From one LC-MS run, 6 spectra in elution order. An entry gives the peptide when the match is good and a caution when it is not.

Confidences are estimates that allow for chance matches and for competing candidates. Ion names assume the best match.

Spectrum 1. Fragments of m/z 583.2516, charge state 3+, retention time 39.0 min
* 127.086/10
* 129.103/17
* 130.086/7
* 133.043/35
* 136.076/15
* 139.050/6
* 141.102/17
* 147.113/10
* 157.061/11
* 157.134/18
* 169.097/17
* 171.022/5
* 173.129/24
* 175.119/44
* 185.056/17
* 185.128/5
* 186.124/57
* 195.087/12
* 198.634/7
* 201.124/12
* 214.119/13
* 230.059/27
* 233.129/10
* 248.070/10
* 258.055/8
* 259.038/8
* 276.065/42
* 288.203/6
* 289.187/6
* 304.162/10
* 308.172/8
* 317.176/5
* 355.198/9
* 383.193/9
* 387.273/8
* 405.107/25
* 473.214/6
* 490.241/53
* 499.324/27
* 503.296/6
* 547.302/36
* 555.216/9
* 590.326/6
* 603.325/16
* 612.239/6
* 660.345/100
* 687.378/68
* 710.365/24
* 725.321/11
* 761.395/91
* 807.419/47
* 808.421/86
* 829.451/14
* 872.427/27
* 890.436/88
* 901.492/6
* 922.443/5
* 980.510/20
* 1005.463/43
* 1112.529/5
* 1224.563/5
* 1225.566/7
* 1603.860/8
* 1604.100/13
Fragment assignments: no assignments
Top candidate: no peptide assigned
Seems to contain ions of: NVIGHNTSDPYC[Carbamidomethyl]VIR (3+), giving 175.119 = y1, 214.119 = b2, 288.203 = y2, 387.273 = y3, 547.302 = y4, 710.365 = y5, 807.419 = y6, 922.443 = y7, 1224.563 = y10

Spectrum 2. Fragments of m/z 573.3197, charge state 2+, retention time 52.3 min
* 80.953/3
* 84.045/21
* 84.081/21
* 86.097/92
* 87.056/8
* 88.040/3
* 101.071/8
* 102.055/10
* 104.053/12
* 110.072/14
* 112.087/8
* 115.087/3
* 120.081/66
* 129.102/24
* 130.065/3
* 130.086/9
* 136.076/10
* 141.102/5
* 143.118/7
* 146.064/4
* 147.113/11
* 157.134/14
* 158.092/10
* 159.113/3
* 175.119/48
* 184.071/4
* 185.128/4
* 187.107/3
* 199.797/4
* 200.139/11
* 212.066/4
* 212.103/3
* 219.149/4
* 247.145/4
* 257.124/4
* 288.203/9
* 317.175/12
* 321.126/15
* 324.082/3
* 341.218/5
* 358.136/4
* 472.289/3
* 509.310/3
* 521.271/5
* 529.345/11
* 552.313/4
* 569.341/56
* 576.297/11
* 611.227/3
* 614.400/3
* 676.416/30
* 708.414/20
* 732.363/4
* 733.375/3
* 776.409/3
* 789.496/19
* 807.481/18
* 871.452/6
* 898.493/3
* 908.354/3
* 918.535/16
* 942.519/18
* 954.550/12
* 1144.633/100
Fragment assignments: 175.119 = y1, 288.203 = y2, 529.345 = y4, 158.092 = y1-17, 84.045 = imm(Q-17), 86.097 = imm(L/I), 88.040 = imm(D), 101.071 = imm(Q), 112.087 = imm(R-17), 120.081 = imm(F)
Top candidate: SLFGPDIQLR (20%); or SGRYIPPSLR (20%)
The fragments do not clearly separate these candidates.

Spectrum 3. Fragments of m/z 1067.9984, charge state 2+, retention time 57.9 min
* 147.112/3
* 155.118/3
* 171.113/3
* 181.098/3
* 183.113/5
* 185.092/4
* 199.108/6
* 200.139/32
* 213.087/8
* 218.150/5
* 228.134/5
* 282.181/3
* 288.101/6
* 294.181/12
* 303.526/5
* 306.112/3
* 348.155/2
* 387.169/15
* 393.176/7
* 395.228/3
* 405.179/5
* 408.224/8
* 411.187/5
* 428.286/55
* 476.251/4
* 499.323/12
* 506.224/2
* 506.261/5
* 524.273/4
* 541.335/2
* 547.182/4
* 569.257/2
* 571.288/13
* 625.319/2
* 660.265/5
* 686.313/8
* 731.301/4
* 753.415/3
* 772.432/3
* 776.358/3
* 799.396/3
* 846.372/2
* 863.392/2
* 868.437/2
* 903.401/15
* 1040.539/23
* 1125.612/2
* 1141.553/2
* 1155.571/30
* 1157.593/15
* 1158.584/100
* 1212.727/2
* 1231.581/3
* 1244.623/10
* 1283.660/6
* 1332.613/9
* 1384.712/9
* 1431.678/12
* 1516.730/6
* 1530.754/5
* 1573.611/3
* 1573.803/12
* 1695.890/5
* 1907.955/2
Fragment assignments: no assignments
Top candidate: no confident match
Seems to contain ions of: SAFEAVVVTNTLPQEENMR (2+), giving 506.224 = b5, 903.401 = y7, 1231.581 = y10, 1332.613 = y11, 1530.754 = y13

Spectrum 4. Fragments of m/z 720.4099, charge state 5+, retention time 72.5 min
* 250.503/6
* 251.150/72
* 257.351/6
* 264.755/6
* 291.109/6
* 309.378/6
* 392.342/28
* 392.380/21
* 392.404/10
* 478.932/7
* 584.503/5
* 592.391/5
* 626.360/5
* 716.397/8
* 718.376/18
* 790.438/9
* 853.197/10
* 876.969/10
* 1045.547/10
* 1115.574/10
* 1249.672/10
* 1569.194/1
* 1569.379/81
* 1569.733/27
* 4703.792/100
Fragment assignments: 716.397 = y6, 876.969 = y16^2+, 1569.379 = y28^2+, 251.150 = b2
Top candidate: IHPLYQVKELPTLLSLSSLNGQTHIVNRLEGK (60%)

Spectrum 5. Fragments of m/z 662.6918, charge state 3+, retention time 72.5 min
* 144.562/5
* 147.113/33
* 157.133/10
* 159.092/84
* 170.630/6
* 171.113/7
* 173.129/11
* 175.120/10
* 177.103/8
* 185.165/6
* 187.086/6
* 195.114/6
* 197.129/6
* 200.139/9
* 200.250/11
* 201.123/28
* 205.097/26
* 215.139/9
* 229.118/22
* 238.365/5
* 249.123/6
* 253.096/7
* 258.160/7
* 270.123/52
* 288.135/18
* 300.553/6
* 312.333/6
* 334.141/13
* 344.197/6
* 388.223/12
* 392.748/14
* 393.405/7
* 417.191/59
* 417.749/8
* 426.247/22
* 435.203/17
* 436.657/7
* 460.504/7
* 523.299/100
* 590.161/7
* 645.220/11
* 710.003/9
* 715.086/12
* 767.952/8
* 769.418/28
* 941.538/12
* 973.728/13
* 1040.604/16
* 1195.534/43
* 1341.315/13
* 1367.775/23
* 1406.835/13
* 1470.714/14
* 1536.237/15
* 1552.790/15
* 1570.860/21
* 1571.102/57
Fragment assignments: 147.113 = y1, 173.129 = y3^2+, 941.538 = y8, 1040.604 = y9, 1367.775 = y12, 205.097 = b2, 334.141 = b3, 187.086 = b2-18, 177.103 = a2, 159.092 = imm(W)
Top candidate: FGEWVEVVVDDRIPVVK (70%)

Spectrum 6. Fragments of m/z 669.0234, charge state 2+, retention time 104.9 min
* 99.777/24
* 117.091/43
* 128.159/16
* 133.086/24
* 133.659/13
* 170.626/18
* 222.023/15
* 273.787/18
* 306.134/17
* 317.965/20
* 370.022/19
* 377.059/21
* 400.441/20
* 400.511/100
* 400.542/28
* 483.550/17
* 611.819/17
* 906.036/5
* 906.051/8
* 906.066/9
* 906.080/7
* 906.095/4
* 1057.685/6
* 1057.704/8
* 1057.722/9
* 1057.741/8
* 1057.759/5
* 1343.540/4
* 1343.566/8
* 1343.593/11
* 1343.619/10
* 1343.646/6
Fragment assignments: no assignments
Top candidate: no peptide assigned

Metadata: The sample was obtained from Schistosoma mansoni. Conditions of this sample: material: esophageal fragment; time: adult, 45 days after mouse infection. The proteins had been digested by trypsin.